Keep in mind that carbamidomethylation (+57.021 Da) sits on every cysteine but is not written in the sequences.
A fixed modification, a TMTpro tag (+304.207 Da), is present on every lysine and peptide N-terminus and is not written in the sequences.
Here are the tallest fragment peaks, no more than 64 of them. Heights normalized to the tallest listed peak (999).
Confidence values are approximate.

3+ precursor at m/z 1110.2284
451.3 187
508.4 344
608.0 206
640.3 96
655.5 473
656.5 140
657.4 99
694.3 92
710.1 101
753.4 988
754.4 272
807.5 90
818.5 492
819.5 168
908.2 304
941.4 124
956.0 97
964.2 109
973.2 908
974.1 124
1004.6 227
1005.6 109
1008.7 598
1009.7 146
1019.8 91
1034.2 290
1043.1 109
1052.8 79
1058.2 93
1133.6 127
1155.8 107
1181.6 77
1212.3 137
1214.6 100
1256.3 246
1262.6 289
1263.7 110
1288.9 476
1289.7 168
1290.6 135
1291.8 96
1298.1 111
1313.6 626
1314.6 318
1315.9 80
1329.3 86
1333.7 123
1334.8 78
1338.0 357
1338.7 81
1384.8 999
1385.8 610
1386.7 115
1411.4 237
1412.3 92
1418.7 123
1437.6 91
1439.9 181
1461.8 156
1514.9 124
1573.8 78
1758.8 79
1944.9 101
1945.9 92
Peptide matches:
1. N(+0.98)GYIPSNYVAPADSIQAEEWYFGK - 95%
PTMs: deamidation on N1
Theoretical neutral mass: 3327.6585 Da
Precursor mass error: +1.5 ppm
Cleavages seen: 14 of 23
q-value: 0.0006
From protein: Tyrosine-protein kinase Yes (YES1, P07947)
Position in protein: 139-162
Taxon: Homo sapiens
Order not shown by the fragments: N1-Y3, P5-Y8, P11-I15
Identified fragments: 451.3 y1; 508.4 y2; 608.0 b8^2+; 640.3 b3; 655.5 y3; 656.5 y3 isotope; 753.4 b4; 754.4 b4 isotope; 818.5 y4; 819.5 y4 isotope; 973.2 y14^2+; 1004.6 y5; 1005.6 y5 isotope; 1008.7 y15^2+; 1034.2 b17^2+; 1058.2 y16^2+; 1133.6 y6; 1214.6 b8; 1256.3 b20^2+; 1262.6 y7; 1263.7 y7 isotope; 1288.9 y20^2+; 1313.6 b9; 1314.6 b9 isotope; 1333.7 y8; 1334.8 y8 isotope; 1338.0 b21^2+; 1384.8 b10; 1385.8 b10 isotope; 1411.4 b22^2+; 1439.9 b23^2+; 1461.8 y9; 1758.8 y12-H2O; 1944.9 y14; 1945.9 y14 isotope

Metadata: The sample was obtained from Homo sapiens. Conditions of this sample: material: retina (macular punch inferior to fovea); mixed in multiplex: post-mortem interval 12 h and 18 h, 7 donors; fraction: high pH fraction 27% acetonitrile. Proteolytic enzyme: trypsin. Fragmentation by CID; spectra measured on Orbitrap Eclipse. Low-resolution MS/MS; allow 0.5 m/z on fragment masses.